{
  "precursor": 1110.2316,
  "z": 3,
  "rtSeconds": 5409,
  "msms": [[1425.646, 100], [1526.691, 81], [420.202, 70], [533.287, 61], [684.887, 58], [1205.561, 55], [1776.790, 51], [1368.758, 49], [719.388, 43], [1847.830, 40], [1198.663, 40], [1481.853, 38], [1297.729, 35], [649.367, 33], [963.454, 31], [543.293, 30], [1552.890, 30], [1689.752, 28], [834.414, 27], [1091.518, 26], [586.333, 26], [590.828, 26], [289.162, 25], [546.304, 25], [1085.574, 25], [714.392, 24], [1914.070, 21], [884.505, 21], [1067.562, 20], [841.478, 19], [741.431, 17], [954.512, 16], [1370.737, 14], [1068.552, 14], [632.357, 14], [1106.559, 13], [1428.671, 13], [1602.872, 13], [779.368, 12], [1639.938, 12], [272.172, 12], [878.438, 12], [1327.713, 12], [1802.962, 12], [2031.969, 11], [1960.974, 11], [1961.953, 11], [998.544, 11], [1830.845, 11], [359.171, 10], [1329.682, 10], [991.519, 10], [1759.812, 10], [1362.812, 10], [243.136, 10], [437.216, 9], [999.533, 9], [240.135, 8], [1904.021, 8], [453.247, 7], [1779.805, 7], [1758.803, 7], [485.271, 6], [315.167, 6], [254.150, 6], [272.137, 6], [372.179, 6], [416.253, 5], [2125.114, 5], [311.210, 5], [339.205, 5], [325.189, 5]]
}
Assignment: FRELPAGINSIVAIASYTGYNQEDSVIMNR (confidence 99%)
Formula: C146H230N40O47S | Monoisotopic mass: 3327.6558 Da | Matched intensity: 78% | Cleavages seen: 22 of 29 | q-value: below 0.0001 | Taxon: Mus musculus | Neutral mass: 3327.673 Da | Order not fixed by the main ion series: F1-L4, P5-A6, G7-I8, G19-Y20, N29-R30
Peak annotations: int. EL = 243.136, y2-NH3 = 272.137, y2 = 289.162, int. INS = 315.167, int. LPAG = 339.205, y3 = 420.202, int. PAGIN = 453.247, y4 = 533.287, b10++ = 543.293, b4 = 546.304, b11-H2O++ = 590.828, y5 = 632.357, b12++ = 649.367, b13++ = 684.887, b6 = 714.392, y6 = 719.388, b14++ = 741.431, y7 = 834.414, b8 = 884.505, y8 = 963.454, b9 = 998.544, b10-H2O = 1067.562, b10-NH3 = 1068.552, b10 = 1085.574, y9 = 1091.518, b11 = 1198.663, y10 = 1205.561, b12 = 1297.729, b13 = 1368.758, y12 = 1425.646, b14 = 1481.853, y13 = 1526.691, b15 = 1552.890, b16 = 1639.938, y14 = 1689.752, y15 = 1776.790, b17 = 1802.962, y16 = 1847.830, b18 = 1904.021, y18 = 2031.969

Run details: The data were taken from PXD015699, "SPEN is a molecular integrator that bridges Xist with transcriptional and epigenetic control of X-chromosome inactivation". Species sampled: Mus musculus. Conditions of this sample: material: nuclear extract; extract: GFP-trap immunoprecipitate. The proteins had been digested by trypsin. The fragmentation method was HCD, and the measurements were made on Q Exactive HF-X.